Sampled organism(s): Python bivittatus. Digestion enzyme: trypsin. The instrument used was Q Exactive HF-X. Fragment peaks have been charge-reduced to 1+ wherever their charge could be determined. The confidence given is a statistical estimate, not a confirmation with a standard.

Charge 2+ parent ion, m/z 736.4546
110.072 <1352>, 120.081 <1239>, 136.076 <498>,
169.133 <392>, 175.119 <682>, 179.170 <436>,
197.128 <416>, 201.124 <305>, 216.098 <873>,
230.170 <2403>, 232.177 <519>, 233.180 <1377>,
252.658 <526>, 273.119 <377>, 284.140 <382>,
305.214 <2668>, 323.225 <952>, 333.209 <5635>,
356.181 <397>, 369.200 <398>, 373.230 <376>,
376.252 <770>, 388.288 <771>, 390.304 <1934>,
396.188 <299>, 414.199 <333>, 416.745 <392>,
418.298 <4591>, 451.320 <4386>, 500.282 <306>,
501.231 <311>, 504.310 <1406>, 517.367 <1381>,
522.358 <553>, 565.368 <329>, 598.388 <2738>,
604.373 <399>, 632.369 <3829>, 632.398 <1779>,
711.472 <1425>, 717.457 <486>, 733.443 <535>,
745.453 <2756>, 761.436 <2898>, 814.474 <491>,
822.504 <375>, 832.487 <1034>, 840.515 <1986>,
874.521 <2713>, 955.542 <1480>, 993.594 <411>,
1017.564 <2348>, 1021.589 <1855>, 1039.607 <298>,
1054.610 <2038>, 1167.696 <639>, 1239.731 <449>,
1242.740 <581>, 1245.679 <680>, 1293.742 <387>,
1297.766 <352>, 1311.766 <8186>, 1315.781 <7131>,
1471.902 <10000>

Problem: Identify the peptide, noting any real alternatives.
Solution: [+304.2071]-IVDELFK[+304.2071]
Confidence in the match: secure
Lower-ranked matches: none close

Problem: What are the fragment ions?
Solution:
| m/z | ion |
|---|---|
| 451.320 | y1 |
| 598.388 | y2 |
| 711.472 | y3 |
| 840.515 | y4 |
| 955.542 | y5 |
| 1054.610 | y6 |
| 418.298 | b1 |
| 517.367 | b2 |
| 632.398 | b3 |
| 761.436 | b4 |
| 874.521 | b5 |
| 1021.589 | b6 |
| 822.504 | y4-18 |
| 390.304 | a1 |
| 733.443 | a4 |
| 993.594 | a6 |
| 1471.902 | precursor |
| 120.081 | F immonium |
| 305.214 | intact tag |

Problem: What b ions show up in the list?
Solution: b1, b2, b3, b4, b5 and b6.

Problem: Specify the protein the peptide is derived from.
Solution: UBX domain-containing protein 2B (UBXN2B, A0A9F2WGE4), residues 120 to 126.